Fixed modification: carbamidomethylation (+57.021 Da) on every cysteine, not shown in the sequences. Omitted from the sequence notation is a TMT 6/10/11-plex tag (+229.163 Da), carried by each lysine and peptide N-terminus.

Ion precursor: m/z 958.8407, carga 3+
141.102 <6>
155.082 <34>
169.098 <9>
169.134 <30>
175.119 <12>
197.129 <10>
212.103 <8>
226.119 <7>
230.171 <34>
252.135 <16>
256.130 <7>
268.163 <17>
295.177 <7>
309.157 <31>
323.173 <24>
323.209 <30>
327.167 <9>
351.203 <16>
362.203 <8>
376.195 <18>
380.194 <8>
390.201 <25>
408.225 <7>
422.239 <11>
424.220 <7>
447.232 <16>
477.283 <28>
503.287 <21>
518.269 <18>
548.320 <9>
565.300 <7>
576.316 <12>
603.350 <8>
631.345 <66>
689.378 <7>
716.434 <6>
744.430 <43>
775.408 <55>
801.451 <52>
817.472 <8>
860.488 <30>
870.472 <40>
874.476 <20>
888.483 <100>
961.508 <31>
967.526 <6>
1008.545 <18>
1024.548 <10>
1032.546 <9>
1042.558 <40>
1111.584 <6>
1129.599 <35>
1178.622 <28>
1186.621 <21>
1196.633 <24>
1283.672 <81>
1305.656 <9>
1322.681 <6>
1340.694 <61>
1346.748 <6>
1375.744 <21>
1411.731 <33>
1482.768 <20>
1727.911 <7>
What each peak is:
- y1 +R, 175.12
- y4 +GSG, 376.20
- y5 +A, 447.23
- y6 +A, 518.27
- y9 +SGL, 775.41
- y10 +V, 874.48
- y11 +S, 961.51
- y12 +A, 1032.55
- y13 +P, 1129.60
- y13(2+), 565.30
- y14 +G, 1186.62
- y15 +P, 1283.67
- y16 +G, 1340.69
- y17 +A, 1411.73
- y18 +A, 1482.77
- b1 +C, 390.20
- b2 +L, 503.29
- b3 +Q, 631.35
- b4 +L, 744.43
- b5 +G, 801.45
- b6 +S, 888.48
- b8 +PG, 1042.56
- b10 +PG, 1196.63
- y13-H2O, 1111.58
- y16-H2O, 1322.68
- b6-H2O, 870.47
- b7-H2O, 967.53
- b8-H2O, 1024.55
- b10-H2O, 1178.62
- b17-H2O, 1727.91
- a1, 362.20
- a3, 603.35
- a4, 716.43
- a6, 860.49
- internal-PA-CO, 141.10
- internal-PG, 155.08
- internal-PA, 169.10
- internal-PV-CO, 169.13
- internal-PV, 197.13
- internal-GPG, 212.10
- internal-AGP, 226.12
- internal-PGP, 252.14
- internal-PAS, 256.13
- internal-PGPG, 309.16
- internal-PGPA, 323.17
- internal-PGPV, 351.20
- internal-PGPVA, 422.24
- cleaved tag, 230.17
Putative IDs:
1. CLQLGSPGPGPVAAGPGPASVSGLAAGSGR, probability 98%
Mods: only the fixed ones | Bond coverage: 22 of 29 | Source protein: Uncharacterized protein KIAA2013 (KIAA2013, Q8IYS2) | Protein positions: 154-183 | Taxon: Homo sapiens

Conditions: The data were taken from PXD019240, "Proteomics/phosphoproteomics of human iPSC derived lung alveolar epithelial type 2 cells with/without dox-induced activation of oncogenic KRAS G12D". The analysed material came from Homo sapiens. Recorded for this sample: strain: iPSC line with NKX2-1 GFP and SFTPC tdTomato reporters; material: iPSC-derived alveolar epithelial type 2 cells; genotype: doxycycline-inducible KRAS G12D in AAVS1; extract: whole proteome; tmt mix: doxycycline vs vehicle. Proteolysis was carried out with trypsin. Acquisition was done on Q Exactive HF-X. These are deconvoluted peaks, so an ion of higher charge, the precursor included, can appear at its 1+ m/z.